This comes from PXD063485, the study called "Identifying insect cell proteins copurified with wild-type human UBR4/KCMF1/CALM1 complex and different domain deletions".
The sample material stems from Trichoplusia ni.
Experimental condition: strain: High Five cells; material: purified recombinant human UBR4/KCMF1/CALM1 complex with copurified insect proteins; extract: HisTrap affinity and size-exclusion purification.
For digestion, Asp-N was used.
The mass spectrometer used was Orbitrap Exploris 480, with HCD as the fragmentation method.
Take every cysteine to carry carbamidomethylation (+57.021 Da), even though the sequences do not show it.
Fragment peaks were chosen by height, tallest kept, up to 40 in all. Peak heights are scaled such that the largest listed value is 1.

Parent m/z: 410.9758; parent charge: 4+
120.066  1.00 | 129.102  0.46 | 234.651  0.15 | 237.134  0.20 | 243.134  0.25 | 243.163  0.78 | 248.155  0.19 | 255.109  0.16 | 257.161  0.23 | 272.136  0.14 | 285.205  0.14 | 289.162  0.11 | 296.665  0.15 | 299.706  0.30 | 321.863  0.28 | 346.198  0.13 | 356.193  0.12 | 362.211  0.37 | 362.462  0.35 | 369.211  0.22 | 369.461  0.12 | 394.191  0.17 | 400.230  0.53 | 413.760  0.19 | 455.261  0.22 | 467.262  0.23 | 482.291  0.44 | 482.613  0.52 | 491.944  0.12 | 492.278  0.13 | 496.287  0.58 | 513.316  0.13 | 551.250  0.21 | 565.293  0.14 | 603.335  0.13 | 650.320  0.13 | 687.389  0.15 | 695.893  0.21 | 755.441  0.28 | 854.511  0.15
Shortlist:
1) DRKILEVHVDKGMT (confident, 99%)
Molecular formula: C70H121N21O22S; Calculated mass: 1639.8716 Da; Matched intensity: 46%; Bonds covered: 10 of 13; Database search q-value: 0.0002; Measured neutral mass: 1639.874 Da; Order not fixed by the main ion series: D1-R2, L5-E6, K11-G12
Ion assignments: 120.066 y1, 237.134 int. VH, 243.134 int. LE, 248.155 b4-H2O++, 255.109 b2-NH3, 257.161 b4++, 272.136 b2, 285.205 int. RK, 394.191 y7++, 400.230 b3, 496.287 b8++, 513.316 b4, 551.250 y5, 603.335 b10++, 650.320 y6, 695.893 b12++, 755.441 b6, 854.511 b7